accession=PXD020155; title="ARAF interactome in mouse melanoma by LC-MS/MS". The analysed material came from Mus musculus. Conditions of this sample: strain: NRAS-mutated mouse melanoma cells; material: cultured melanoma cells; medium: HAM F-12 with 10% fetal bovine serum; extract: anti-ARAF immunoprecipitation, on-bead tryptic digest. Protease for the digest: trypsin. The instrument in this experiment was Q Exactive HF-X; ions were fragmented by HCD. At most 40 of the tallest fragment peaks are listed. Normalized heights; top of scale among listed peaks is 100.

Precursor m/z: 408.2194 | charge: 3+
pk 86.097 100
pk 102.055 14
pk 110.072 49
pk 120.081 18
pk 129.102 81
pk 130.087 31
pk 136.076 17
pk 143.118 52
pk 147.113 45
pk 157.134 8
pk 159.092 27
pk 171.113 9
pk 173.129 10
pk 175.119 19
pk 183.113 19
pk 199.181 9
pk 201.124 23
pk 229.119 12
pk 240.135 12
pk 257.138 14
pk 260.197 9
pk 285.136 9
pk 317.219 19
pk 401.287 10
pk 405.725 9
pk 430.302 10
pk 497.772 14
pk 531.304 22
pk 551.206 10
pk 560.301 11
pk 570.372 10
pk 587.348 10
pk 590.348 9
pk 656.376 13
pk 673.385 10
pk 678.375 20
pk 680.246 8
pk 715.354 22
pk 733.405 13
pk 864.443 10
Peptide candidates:
  LDPSHIGDLQK (prob. 0.98)
Modified residues: none; Calculated mass: 1221.6354 Da; Precursor mass error: +0.8 ppm; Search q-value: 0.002
Assignments:
- Imm-L/I, 86.097
- Imm-H, 110.072
- y1-H2O, 129.102
- y1-NH3, 130.087
- y1, 147.113
- a2, 201.124
- b2, 229.119
- y7++, 405.725
- y9++, 497.772
- y5, 560.301
- y6, 673.385